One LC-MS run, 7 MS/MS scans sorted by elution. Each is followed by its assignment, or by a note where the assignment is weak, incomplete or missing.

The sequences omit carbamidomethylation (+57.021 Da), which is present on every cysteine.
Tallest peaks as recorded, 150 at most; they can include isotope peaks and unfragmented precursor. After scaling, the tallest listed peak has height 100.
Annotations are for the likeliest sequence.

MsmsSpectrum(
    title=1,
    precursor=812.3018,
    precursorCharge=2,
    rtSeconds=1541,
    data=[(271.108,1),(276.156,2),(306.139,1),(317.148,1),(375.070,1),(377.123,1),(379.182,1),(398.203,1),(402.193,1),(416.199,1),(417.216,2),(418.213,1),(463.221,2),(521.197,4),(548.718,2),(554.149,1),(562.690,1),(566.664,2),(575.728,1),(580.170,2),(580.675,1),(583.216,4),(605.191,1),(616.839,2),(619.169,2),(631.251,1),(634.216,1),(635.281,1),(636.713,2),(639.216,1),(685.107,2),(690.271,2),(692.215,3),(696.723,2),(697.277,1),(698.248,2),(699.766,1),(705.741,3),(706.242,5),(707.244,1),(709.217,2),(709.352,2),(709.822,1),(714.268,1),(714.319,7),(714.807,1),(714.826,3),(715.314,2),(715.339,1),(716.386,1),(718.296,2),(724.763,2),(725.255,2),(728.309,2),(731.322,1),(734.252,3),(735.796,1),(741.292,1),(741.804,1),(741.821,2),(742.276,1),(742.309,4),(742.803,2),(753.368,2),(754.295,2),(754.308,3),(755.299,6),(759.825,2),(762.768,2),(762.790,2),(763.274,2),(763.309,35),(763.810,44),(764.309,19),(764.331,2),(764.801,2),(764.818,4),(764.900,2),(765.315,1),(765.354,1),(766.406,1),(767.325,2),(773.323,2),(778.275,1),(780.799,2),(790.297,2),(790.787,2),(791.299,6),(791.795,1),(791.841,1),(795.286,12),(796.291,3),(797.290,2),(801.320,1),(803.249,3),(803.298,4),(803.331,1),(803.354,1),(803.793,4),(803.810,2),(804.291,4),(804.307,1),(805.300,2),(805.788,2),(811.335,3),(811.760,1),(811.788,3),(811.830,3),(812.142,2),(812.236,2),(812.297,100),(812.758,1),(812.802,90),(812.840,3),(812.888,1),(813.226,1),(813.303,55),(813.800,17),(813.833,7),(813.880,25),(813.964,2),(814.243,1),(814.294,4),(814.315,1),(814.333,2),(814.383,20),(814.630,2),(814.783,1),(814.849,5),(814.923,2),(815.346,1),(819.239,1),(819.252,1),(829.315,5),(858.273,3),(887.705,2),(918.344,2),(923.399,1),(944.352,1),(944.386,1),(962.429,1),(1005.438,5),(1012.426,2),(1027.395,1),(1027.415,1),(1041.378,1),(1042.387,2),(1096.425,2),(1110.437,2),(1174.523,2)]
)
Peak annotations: no assignments
Best hit: unidentified

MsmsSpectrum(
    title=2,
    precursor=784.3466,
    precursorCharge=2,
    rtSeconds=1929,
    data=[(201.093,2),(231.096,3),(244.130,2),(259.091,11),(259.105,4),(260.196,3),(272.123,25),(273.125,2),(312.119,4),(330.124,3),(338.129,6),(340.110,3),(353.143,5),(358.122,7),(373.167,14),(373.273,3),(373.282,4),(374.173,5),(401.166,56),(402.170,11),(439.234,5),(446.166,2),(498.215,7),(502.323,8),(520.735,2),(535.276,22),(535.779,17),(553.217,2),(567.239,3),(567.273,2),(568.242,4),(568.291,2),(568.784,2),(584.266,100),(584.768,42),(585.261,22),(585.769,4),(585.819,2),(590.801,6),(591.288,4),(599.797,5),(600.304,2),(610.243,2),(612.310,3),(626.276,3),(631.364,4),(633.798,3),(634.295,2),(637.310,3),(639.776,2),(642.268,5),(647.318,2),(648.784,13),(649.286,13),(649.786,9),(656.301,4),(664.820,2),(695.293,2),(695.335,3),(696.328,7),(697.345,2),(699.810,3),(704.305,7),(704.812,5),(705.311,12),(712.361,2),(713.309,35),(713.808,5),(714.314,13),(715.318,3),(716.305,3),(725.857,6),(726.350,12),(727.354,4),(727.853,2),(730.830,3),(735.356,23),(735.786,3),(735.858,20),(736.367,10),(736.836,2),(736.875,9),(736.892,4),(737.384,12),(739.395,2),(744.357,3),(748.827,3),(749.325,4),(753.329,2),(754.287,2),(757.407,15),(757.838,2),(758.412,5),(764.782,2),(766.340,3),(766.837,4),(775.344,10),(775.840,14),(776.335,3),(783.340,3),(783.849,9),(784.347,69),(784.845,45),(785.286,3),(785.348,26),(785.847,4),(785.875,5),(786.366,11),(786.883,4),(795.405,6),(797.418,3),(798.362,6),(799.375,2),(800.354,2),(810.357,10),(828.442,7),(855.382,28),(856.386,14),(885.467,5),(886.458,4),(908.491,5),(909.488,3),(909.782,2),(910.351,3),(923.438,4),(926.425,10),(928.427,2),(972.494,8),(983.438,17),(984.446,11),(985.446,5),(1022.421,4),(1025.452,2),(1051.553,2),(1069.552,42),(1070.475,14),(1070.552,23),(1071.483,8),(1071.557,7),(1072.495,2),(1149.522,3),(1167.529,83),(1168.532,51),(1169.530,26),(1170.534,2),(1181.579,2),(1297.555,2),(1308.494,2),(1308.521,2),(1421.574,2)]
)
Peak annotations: no assignments
Best hit: unassigned

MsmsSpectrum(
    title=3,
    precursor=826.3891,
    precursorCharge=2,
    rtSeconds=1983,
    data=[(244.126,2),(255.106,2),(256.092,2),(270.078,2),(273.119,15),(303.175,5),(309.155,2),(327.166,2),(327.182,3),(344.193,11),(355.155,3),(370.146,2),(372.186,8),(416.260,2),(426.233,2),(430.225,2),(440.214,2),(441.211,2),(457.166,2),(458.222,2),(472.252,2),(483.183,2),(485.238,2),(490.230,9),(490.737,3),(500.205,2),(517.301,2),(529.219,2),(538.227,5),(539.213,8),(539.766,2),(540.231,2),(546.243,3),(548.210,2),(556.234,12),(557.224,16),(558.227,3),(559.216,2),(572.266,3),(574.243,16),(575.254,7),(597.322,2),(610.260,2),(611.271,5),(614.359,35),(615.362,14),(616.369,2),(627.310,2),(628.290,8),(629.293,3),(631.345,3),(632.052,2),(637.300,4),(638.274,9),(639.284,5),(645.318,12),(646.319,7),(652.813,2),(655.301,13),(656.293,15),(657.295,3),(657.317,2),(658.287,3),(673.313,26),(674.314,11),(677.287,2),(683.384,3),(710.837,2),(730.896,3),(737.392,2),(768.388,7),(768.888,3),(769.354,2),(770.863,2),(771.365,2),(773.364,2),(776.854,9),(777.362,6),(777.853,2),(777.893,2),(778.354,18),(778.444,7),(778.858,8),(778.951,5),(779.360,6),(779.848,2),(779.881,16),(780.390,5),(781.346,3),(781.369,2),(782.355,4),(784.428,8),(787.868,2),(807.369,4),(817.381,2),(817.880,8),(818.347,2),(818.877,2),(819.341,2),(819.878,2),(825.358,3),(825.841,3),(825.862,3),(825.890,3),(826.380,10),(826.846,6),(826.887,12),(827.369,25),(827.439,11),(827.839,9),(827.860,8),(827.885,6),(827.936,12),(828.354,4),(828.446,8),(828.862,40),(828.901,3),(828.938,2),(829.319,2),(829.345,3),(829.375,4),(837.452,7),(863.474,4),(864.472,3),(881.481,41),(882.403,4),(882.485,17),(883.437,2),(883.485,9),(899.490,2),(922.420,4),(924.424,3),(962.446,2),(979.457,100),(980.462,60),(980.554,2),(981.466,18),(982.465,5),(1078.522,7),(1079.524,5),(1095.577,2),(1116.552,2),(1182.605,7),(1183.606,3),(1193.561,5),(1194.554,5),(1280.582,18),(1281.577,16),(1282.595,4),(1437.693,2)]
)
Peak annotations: 303.18 y(2), 416.26 y(3), 517.30 y(4), 614.36 y(5), 882.40 y(7), 979.46 y(8), 490.23 y(8)²⁺, 1078.52 y(9), 539.77 y(9)²⁺, 1193.56 y(10), 1280.58 y(11), 273.12 b(3), 372.19 b(4), 574.24 b(6), 673.31 b(7), 683.38 y(6)-H2O, 784.43 y(7)-H3PO4, 881.48 y(8)-H3PO4, 980.55 y(9)-H3PO4, 1095.58 y(10)-H3PO4, 1182.61 y(11)-H3PO4, 255.11 b(3)-H2O, 256.09 b(3)-NH3, 355.16 b(4)-NH3, 441.21 b(5)-H2O, 556.23 b(6)-H2O, 557.22 b(6)-NH3, 655.30 b(7)-H2O, 656.29 b(7)-NH3, 344.19 a(4), 645.32 a(7), 817.38 precursor-H2O²⁺, 817.88 precursor-NH3²⁺, 826.38 precursor²⁺, 244.13 int(GVS), 677.29 int(PT[Phospho]SPTL), 558.23 b(6)-NH3 13C, 615.36 y(5) 13C, 616.37 y(5) 13C2, 646.32 a(7) 13C, 657.30 b(7)-NH3 13C, 674.31 b(7) 13C, 826.89 precursor²⁺ 13C, 882.49 y(8)-H3PO4 13C, 883.49 y(8)-H3PO4 13C2, 980.46 y(8) 13C, 981.47 y(8) 13C2, 982.47 y(8) 13C3, 1079.52 y(9) 13C, 1183.61 y(11)-H3PO4 13C, 1194.55 y(10) 13C, 1281.58 y(11) 13C
Best hit: TNGVSDVPT[Phospho]SPTLQR
Probability correct: 90%
Mods: phosphorylation on T9
Explained intensity: 58%

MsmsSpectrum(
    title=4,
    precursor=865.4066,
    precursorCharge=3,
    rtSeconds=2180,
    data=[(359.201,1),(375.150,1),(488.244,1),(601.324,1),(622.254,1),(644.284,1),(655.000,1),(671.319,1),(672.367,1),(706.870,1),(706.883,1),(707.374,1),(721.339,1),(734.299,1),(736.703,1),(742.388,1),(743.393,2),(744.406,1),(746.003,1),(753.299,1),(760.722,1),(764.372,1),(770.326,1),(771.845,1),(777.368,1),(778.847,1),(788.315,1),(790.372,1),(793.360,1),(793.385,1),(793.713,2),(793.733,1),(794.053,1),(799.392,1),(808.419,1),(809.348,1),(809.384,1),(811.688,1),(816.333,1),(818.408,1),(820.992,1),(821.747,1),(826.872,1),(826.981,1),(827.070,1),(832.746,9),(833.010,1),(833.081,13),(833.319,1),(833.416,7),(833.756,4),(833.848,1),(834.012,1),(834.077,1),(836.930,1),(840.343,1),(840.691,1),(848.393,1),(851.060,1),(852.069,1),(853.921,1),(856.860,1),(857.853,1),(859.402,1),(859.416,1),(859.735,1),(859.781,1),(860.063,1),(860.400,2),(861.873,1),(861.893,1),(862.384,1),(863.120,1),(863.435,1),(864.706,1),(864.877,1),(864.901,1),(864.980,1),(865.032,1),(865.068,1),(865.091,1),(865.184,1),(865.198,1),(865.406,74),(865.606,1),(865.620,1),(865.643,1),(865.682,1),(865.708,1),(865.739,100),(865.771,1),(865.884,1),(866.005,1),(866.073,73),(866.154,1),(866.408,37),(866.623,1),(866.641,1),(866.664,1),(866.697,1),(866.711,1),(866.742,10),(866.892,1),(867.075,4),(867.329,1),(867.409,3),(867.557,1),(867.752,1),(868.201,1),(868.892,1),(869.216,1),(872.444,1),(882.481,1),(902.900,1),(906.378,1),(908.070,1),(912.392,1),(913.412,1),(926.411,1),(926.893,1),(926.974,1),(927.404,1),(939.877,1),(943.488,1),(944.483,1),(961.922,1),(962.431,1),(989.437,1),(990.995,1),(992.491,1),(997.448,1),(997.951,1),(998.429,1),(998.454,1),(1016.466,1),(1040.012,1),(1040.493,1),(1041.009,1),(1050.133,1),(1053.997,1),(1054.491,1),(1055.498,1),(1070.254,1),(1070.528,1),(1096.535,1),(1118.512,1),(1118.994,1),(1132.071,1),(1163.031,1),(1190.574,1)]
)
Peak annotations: no assignments
Best hit: no reliable match

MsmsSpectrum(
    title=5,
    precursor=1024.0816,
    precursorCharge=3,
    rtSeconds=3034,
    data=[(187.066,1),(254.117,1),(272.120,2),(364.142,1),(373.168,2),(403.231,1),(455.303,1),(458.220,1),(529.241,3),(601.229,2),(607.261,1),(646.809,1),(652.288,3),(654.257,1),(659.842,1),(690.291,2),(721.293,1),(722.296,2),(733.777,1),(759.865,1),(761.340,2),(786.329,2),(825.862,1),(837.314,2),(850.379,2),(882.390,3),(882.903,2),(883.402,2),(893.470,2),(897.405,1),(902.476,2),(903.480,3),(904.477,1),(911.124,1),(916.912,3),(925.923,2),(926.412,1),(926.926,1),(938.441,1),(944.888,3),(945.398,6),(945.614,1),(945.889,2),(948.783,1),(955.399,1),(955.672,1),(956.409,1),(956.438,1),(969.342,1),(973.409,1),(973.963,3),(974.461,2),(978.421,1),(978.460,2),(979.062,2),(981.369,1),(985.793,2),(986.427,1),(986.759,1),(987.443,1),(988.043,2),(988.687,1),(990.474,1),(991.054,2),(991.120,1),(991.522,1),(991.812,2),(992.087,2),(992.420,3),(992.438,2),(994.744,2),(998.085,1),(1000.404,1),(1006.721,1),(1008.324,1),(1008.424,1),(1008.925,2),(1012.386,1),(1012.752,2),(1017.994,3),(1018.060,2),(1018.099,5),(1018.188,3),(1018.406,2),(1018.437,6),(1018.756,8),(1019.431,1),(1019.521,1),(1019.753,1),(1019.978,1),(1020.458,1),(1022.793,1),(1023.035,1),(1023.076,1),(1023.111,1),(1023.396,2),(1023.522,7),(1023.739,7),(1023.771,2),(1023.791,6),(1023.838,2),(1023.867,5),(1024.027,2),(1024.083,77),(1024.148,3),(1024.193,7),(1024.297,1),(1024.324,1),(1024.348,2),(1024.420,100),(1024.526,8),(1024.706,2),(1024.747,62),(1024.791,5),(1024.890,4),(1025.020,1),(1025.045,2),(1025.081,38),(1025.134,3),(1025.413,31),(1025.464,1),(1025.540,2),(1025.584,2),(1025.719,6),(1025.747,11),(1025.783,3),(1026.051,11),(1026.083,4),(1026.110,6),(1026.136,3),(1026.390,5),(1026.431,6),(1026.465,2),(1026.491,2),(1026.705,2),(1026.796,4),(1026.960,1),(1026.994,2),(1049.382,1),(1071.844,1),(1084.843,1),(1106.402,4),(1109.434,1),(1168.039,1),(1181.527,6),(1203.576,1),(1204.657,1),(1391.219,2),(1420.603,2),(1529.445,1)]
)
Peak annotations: no assignments
Best hit: unassigned

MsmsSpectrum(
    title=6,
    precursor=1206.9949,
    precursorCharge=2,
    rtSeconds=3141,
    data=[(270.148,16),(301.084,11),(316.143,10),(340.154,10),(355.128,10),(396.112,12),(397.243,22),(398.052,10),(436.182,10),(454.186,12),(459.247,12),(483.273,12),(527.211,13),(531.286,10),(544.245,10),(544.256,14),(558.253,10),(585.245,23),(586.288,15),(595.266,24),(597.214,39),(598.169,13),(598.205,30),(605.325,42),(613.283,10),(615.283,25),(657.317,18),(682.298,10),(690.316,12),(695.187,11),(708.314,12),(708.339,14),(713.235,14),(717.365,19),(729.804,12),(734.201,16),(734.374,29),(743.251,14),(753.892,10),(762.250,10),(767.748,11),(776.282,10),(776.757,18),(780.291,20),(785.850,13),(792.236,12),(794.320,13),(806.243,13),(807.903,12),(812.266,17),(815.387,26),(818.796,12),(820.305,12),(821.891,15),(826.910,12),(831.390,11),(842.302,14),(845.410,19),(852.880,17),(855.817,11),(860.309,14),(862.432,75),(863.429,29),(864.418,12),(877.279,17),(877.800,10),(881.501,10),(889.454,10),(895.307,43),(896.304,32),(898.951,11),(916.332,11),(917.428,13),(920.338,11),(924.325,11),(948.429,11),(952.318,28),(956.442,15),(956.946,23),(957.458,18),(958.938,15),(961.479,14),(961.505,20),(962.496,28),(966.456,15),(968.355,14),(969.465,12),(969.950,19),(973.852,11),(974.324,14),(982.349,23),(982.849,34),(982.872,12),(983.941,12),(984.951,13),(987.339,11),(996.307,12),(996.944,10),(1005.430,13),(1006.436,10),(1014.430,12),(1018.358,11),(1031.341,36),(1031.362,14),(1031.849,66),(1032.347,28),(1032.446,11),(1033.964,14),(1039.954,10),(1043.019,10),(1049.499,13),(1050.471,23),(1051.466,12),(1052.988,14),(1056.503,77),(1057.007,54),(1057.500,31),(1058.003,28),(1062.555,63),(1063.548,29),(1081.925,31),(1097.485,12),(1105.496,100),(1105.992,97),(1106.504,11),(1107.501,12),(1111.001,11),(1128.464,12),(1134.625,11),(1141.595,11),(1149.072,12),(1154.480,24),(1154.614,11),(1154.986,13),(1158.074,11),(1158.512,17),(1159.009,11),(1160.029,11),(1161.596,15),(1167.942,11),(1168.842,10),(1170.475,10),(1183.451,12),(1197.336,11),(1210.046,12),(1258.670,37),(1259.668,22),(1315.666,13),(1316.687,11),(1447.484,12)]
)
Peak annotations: no assignments
Best hit: unidentified

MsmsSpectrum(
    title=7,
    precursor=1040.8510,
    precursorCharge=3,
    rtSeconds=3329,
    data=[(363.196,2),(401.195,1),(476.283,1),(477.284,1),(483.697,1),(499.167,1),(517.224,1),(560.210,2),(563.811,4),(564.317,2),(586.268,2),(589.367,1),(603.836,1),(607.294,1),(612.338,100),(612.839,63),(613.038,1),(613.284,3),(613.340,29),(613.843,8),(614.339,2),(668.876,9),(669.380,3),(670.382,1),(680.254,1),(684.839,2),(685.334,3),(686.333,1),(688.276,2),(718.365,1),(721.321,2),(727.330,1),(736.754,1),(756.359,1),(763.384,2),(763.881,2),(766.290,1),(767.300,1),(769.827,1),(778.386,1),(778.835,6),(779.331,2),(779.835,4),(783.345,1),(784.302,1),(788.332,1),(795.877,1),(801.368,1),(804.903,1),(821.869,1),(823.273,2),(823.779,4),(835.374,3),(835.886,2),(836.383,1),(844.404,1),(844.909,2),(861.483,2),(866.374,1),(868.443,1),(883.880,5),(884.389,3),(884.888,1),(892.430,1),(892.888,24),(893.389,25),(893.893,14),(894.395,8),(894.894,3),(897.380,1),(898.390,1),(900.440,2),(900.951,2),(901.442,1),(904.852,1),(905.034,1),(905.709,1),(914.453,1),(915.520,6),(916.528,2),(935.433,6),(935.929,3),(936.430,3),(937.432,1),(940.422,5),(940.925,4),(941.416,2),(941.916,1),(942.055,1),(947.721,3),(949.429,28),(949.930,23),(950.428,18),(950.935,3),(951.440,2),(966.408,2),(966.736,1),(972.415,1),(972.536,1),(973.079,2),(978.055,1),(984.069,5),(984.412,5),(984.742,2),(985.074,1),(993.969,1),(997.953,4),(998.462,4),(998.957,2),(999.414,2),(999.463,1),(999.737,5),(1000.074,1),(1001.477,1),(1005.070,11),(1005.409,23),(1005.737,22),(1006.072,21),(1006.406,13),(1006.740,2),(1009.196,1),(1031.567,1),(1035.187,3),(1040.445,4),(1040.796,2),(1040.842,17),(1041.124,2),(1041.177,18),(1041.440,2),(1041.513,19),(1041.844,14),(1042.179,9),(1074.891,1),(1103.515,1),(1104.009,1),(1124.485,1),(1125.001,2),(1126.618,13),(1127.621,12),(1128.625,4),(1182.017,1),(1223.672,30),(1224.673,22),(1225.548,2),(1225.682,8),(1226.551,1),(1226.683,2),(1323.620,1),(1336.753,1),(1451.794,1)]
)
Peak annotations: no assignments
Best hit: unknown

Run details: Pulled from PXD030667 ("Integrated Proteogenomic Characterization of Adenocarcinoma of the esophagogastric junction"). organism=Homo sapiens. Enzymatic digestion was performed using trypsin. Mass spectrometer used: autoflex.